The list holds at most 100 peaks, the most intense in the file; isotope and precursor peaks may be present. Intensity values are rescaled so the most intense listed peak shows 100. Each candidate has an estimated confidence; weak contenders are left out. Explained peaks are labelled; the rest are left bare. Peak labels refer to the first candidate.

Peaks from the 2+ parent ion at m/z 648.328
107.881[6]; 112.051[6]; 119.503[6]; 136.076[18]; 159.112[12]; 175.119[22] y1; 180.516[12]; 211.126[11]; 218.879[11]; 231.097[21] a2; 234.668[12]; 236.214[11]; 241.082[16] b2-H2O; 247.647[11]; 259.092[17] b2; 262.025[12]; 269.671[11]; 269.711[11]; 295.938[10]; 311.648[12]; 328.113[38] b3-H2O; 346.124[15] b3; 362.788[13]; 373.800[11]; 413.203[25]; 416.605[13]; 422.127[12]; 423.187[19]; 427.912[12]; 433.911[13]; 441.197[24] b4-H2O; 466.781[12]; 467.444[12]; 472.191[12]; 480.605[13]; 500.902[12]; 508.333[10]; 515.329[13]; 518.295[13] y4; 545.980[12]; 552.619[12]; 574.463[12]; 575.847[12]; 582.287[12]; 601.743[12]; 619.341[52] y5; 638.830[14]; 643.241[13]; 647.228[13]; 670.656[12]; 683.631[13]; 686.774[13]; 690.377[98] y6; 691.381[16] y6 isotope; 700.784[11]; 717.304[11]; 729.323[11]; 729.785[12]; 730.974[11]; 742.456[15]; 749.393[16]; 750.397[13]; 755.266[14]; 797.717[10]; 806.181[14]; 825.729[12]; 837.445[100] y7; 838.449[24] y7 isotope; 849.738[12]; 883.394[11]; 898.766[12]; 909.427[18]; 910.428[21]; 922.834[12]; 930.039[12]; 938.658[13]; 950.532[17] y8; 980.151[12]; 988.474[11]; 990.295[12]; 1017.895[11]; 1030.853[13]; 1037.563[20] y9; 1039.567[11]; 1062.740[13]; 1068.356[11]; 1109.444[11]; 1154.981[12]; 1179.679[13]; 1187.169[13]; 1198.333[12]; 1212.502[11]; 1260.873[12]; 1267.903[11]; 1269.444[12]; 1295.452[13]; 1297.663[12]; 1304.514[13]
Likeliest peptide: EESLFATTLER
Posterior probability: 0.99
Modified residues: none | Theoretical neutral mass: 1294.6405 Da | Bond coverage: 7 of 10 | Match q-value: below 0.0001 | Protein match: Alanine--tRNA ligase (CHLRE_08g368900v5, A0A2K3DH31) | Precursor neutral mass: 1294.641 Da

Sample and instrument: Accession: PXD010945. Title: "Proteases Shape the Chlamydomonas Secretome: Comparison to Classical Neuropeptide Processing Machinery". Sample origin: Chlamydomonas reinhardtii. Experimental condition: material: soluble secretome of mating gametes; extract: SDS-PAGE gel slice, tryptic digest. The proteins were cleaved with trypsin. The data come from Orbitrap Fusion.